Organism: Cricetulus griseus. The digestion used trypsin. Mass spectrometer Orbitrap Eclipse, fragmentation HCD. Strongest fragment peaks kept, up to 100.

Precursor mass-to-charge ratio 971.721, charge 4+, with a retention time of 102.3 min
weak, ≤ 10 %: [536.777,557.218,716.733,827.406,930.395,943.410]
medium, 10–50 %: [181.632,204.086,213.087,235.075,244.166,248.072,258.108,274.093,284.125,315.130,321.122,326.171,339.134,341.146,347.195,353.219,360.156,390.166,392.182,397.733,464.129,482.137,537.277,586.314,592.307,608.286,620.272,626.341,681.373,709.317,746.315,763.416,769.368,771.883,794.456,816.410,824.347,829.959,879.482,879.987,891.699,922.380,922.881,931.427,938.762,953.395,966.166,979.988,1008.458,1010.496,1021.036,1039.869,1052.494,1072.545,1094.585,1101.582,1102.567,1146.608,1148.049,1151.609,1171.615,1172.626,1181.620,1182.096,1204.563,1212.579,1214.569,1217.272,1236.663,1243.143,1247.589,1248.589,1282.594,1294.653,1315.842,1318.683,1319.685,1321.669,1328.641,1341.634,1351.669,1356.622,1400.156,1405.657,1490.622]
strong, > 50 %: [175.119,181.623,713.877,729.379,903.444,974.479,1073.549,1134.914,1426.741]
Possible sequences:
1. SM[Oxidation]SC[Carbamidomethyl]PSTGLEEDVLAHIGNVASSVPVENFTIHGGLSR	fairly confident
Mods: oxidation on M2 and carbamidomethylation on C4
Molecular formula: C164H263N47O58S2
Monoisotopic mass: 3882.8517 Da
Matched intensity: 27%
Cleavages seen: 12 of 36
Neutral mass: 3882.855 Da
Identified fragments: 175.119 is y1, 235.075 is b2, 258.108 is b3-CH4SO, 326.171 is internal PVE, 464.129 is b4-H2O, 482.137 is b4, 626.341 is y6, 713.877 is y13^2, 763.416 is y14^2, 1021.036 is y20^2, 1039.869 is y30^3, 1073.549 is y31^3, 1101.582 is y10, 1102.567 is y32^3, 1134.914 is y33^3, 1172.626 is y23-H2O^2, 1181.620 is y23^2, 1217.272 is y35^3, 1426.741 is y13